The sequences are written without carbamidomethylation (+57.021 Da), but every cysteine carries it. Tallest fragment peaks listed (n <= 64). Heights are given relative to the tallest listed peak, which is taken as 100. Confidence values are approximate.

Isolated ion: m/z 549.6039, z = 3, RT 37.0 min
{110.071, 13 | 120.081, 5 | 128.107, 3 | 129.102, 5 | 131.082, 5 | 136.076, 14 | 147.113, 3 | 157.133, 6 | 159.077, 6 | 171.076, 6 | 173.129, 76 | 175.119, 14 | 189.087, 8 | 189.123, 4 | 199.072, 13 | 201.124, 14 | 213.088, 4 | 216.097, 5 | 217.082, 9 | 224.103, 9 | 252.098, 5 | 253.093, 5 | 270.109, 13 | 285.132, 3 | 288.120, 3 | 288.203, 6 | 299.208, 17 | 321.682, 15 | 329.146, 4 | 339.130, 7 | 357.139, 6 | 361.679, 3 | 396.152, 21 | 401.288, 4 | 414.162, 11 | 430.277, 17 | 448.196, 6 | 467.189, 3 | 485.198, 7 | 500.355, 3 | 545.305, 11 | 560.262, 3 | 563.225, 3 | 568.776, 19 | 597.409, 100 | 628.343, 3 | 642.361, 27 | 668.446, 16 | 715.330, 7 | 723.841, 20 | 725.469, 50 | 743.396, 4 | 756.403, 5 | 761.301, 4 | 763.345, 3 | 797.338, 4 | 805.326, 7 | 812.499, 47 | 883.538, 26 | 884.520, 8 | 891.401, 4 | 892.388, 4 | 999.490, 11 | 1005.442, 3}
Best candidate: SIYFHDQNPDAALR (99%)
Mods: none; Calculated monoisotopic mass: 1645.7849 Da; Matched intensity: 39%; Cleavages seen: 10 of 13; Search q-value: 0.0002; From protein: Coatomer subunit epsilon (Cope, O89079); Protein's organism: Mus musculus; Cleavage: one end was not made by the enzyme; Residues the ladder does not order: S1-I2, Y3-F4
Identified fragments:
* 110.07 = imm. H
* 120.08 = imm. F
* 136.08 = imm. Y
* 173.13 = a2
* 175.12 = y1
* 201.12 = b2
* 288.20 = y2
* 321.68 = y6^2+
* 430.28 = y4
* 448.20 = internal YFH
* 545.31 = y5
* 560.26 = y10-NH3^2+
* 563.23 = internal YFHD
* 568.78 = y10^2+
* 642.36 = y6
* 715.33 = y12-NH3^2+
* 723.84 = y12^2+
* 756.40 = y7
* 763.35 = b6
* 891.40 = b7
* 999.49 = y9
* 1005.44 = b8

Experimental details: The sample is from Mus musculus. Nuclear/cytoplasmic protein kit extraction, sonication, acetone precipitation, trypsin digestion, DTT/IAA; nanoLC (EASY-nLC 1200, 25 cm C18, 90 min gradient) on Orbitrap Exploris 480 with FAIMS (-45/-65 V), DDA top-25 HCD. enzyme=trypsin. For these measurements the instrument was Orbitrap Exploris 480 and fragmentation was done by HCD.